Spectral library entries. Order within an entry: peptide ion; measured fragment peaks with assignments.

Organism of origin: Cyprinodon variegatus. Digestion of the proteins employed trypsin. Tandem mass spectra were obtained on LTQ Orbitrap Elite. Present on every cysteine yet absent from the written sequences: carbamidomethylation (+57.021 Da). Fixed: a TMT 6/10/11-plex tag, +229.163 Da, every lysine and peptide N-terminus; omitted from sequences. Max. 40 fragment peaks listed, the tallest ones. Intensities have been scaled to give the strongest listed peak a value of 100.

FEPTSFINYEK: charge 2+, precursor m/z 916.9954
173.150	7	?
230.170	100	intact tag
251.247	75	?
253.242	85	?
255.249	98	?
255.261	58	?
257.255	45	?
257.268	38	?
259.275	23	?
268.129	9	int. PTS-H2O
286.140	6	int. PTS
349.243	21	a1
376.276	19	y1
377.238	35	b1
405.213	6	?
429.088	23	?
436.256	6	?
478.286	31	a2
505.319	7	y2
506.282	35	b2
668.381	14	y3
763.421	7	a5
773.400	8	b5-H2O
782.423	14	y4
791.413	8	b5
841.764	6	?
910.484	12	a6
920.467	8	b6-H2O
938.477	6	b6
1132.833	7	?
1165.606	9	b8
1336.619	6	?
1407.746	13	?
1435.453	6	?
1601.750	6	?
1633.339	6	?
1638.942	8	?
1675.834	7	?
1678.841	9	?
1832.968	16	?
Assignment confidence: almost certain, 99%

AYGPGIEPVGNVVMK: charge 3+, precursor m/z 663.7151
120.081	13	?
133.086	19	?
136.076	7	imm Y
169.133	7	?
197.129	8	?
230.170	64	intact tag
251.248	70	?
255.249	100	?
255.261	53	?
257.256	42	?
257.268	22	?
259.275	23	?
261.269	26	?
287.192	9	?
301.207	9	b1
376.277	37	y1
429.090	32	?
433.299	10	?
464.272	15	b2
507.316	23	y2
521.294	26	b3
550.328	9	?
563.304	25	?
606.385	24	y3
647.371	11	a5
675.366	33	b5
760.456	12	a6
788.448	21	b6
876.511	7	y6
889.499	8	a7
917.495	32	b7
1194.681	6	?
1587.849	8	?
1657.586	7	?
1686.671	8	?
1839.622	8	?
1854.978	8	?
1865.638	9	?
1885.047	9	?
1927.590	8	?
Assignment confidence: almost certain, 99%

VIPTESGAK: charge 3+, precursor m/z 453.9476
102.055	14	imm E
112.087	4	?
120.081	3	?
145.061	3	int. SG
171.113	2	?
181.097	6	?
230.170	36	intact tag
251.248	35	?
253.242	26	?
255.248	34	?
255.261	23	?
257.255	13	?
257.268	12	?
261.269	9	?
301.244	14	a1
328.254	4	?
329.238	55	b1
362.235	3	?
376.276	32	y1
414.328	9	a2
429.089	7	?
442.323	100	b2
444.302	2	?
445.767	7	?
445.887	5	?
447.313	20	y2
472.296	7	?
504.335	29	y3
571.365	2	?
573.356	3	y4-H2O
591.366	20	y4
594.418	6	?
596.397	5	?
612.427	5	a4
622.412	16	b4-H2O
640.422	12	b4
684.386	3	?
702.396	4	y5-H2O
720.408	5	y5
769.465	4	b5
Assignment confidence: almost certain, 99%

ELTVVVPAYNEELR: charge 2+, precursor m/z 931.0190
136.076	13	imm Y
158.092	14	y1-NH3
169.097	19	int. PA
175.119	38	y1
230.170	92	intact tag
253.242	80	?
255.248	86	?
255.261	52	?
257.255	39	?
257.268	57	?
261.269	37	?
288.203	45	y2
331.218	40	a1
338.182	14	?
359.213	100	b1
417.245	15	y3
429.089	63	?
444.300	12	a2
472.296	37	b2
545.348	17	a3
573.344	99	b3
575.246	19	int. PAYNE
644.418	19	a4
672.413	85	b4
704.286	13	int. PAYNEE
771.480	84	b5
870.548	39	b6
894.428	16	y7
974.455	20	y8-NH3
991.481	74	y8
1058.521	13	?
1090.546	21	y9
1189.619	20	y10
1288.686	15	y11
1389.720	27	?
1460.539	12	?
1502.814	40	y13
1584.062	15	?
1703.884	23	?
1705.891	76	?
Assignment confidence: almost certain, 99%